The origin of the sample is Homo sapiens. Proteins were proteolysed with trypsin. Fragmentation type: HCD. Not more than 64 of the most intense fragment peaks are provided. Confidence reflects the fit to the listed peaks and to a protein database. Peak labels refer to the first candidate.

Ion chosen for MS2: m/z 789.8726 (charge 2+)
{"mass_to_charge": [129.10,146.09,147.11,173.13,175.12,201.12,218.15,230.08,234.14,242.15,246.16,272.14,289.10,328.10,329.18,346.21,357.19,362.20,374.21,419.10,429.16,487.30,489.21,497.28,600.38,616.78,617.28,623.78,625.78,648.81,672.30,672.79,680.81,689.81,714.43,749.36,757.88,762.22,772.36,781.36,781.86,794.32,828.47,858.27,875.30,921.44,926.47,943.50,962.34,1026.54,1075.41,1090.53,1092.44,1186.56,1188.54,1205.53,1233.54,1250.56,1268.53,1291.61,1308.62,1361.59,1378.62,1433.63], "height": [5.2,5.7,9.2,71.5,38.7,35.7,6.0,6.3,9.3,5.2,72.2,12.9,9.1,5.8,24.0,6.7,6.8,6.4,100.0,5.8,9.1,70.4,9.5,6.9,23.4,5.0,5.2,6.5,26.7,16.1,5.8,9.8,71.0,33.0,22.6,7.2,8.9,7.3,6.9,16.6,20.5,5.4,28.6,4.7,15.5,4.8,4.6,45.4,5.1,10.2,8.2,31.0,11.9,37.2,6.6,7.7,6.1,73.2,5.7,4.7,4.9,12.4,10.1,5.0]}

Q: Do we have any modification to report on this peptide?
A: Yes. On the peptide: carbamidomethylation on C4 and oxidation on M5.

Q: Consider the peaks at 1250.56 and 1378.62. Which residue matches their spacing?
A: The gap equals 128.06 and corresponds to glutamine (Q), which has a residue mass of 128.06.

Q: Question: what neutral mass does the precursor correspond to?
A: 1577.731 Da, where the mass equals 2 times (m/z − 1.00728).

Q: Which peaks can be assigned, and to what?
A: 175.12 (y1); 246.16 (y2); 374.21 (y3); 487.30 (y4); 600.38 (y5); 714.43 (y6); 828.47 (y7); 943.50 (y8); 1090.53 (y9); 1250.56 (y10); 625.78 (y10^2); 1378.62 (y11); 689.81 (y11^2); 201.12 (b2); 329.18 (b3); 489.21 (b4); 1092.44 (b9); 1205.53 (b10); 357.19 (y3-NH3); 926.47 (y8-NH3); 1026.54 (y9-CH4SO); 1186.56 (y10-CH4SO); 1233.54 (y10-NH3); 616.78 (y10-H2O^2); 617.28 (y10-NH3^2); 1361.59 (y11-NH3); 680.81 (y11-H2O^2); 962.34 (b8-NH3); 1075.41 (b9-NH3); 173.13 (a2); 757.88 (prec-CH4SO^2); 781.36 (prec-NH3^2); 242.15 (int(LQ)); 289.10 (int(QC(+57.02))); 781.86 (prec-NH3^2 13C)

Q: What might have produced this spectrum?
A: SLQC(+57.02)M(+15.99)DNNLLQAR
Match confidence: almost certain, 99%
Next best: -

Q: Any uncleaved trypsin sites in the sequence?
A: Zero missed sites.